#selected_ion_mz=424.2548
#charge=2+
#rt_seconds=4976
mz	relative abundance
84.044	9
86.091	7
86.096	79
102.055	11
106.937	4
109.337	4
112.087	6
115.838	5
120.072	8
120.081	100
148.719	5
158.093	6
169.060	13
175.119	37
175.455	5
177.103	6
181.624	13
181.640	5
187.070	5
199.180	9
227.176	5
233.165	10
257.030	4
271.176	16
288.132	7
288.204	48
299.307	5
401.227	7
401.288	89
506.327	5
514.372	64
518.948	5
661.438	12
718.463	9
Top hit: EGFLLLR
Confidence: almost certain, 99%
Mods: none
Elemental formula: C40H66N10O10
Calculated mass: 846.4963 Da
Error: -1.5 ppm
Intensity explained: 83%
Protein: Protein transport protein SEC24 A (SEC24A, Q9SFU0)
Location: 1005-1011
Order taken from the database: none
Ions assigned:
84.044 → E-H2O immonium
86.096 → L/I immonium
102.055 → a1
112.087 → R-NH3 immonium
120.081 → F immonium
158.093 → y1-NH3
169.060 → b2-H2O
175.119 → y1
187.070 → b2
199.180 → internal-LL-CO
227.176 → internal-LL
271.176 → y2-NH3
288.204 → y2
401.288 → y3
514.372 → y4
661.438 → y5
718.463 → y6

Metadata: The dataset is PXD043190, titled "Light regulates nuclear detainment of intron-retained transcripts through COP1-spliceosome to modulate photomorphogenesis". Sample origin: Arabidopsis thaliana. Sample conditions: genotype: DCS3 overexpression (HA tag); treatment: immunoprecipitation bait DCS3 (HA tag). Protease used: trypsin. Spectra were recorded on Orbitrap Fusion using HCD fragmentation.